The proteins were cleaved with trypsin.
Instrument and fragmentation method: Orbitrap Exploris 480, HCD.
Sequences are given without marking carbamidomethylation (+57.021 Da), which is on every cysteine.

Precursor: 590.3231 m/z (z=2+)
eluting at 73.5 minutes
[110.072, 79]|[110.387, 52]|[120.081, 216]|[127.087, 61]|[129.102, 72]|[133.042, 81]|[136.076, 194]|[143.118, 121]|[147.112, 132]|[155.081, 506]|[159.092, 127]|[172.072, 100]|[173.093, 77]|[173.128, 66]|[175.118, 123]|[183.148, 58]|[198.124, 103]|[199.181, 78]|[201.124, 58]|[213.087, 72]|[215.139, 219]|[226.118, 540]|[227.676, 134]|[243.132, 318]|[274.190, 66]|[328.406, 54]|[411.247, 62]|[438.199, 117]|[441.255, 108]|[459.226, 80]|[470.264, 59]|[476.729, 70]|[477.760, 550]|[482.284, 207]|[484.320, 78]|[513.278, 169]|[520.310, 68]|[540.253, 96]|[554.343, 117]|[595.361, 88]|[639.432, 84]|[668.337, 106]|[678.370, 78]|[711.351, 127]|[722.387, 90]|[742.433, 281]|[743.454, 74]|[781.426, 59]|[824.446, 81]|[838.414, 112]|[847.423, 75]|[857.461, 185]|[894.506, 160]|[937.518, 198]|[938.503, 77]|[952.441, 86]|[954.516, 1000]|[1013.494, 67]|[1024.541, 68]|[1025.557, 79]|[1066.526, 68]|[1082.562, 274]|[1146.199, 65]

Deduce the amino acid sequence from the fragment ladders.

The precursor at m/z 590.3231 with charge 2+ has a neutral mass of 1178.632 Da.

y series, read from the C-terminus, beginning at water plus a proton (19.018):
y1 175.118: +156.100 = R
y2 274.190: +99.072 = V
y3 411.247: +137.057 = H
y4 482.284: +71.037 = A
y5 595.361: +113.077 = L/I
y6 742.433: +147.072 = F
y7 857.461: +115.028 = D
y8 954.516: +97.055 = P
y9 1025.557: +71.041 = A
y10 1082.562: +57.005 = G
Step from the final y ion to the whole peptide (MH+): 97.08 = P

b series, reading in from the N-terminus, initial value a proton (1.007):
b2 155.081: +154.074 = a gap consistent with G + P
b3 226.118: +71.037 = A
b5 438.199: +212.081 = a gap consistent with D + P

PGAPDFLAHVR, calculated mass 1178.620 Da, is the peptide that was matched. The steps do not tell L from I, so the letters chosen there are not shown by the ladders.

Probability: 90%
Explained peaks:
y_1	175.118
y_2	274.190
y_3	411.247
y_4	482.284
y_5	595.361
y_6	742.433
y_7	857.461
y_8	954.516
y_8^2	477.760
y_9	1025.557
y_9^2	513.278
y_10	1082.562
b_2	155.081
b_3	226.118
b_5	438.199
a_2	127.087
a_3	198.124
internal-PD	213.087
immonium H	110.072
immonium F	120.081